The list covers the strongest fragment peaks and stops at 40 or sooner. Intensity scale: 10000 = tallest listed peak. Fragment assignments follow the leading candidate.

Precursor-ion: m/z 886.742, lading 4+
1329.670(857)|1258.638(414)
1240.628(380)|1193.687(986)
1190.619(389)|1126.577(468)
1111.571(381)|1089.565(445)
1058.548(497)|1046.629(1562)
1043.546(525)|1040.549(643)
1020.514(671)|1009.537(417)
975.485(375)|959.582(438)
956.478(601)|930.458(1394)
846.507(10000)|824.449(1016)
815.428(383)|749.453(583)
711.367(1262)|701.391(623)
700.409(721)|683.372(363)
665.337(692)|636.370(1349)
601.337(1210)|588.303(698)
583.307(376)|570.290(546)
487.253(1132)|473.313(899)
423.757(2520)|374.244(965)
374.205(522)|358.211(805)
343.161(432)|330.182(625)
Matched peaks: y4 = 374.24, y5 +V = 473.31, y6 +Y = 636.37, y7 +L = 749.45, y8 +P = 846.51, y8²⁺ = 423.76, y9 +I = 959.58, y10 +S = 1046.63, y11 +F = 1193.69, b10-NH3 = 1111.57, internal LND = 343.16, internal PLF = 358.21, internal PLY = 374.21, internal PLFE = 487.25, internal PDKLE = 583.31, internal PLFET = 588.30, internal PLYVGA = 601.34, internal PDKLEQ = 711.37
Best candidate: VVPLFETLNDLTNAPDKLEQLFSIPLYVGAVK
Reliability: 90%
Could also be: none in contention
Calculated monoisotopic mass: 3542.9276 Da
Explained intensity: 67%
Backbone bonds with an ion: 8 of 31
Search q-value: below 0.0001
Residues whose order the peaks leave open: V1-L21, G29-K32

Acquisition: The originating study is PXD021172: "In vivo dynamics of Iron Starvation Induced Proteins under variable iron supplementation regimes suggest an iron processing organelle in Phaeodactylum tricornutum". This sample is of Phaeodactylum tricornutum origin. Sample conditions: material: cells. Digestion of the proteins employed trypsin. Instrument | Q Exactive Plus.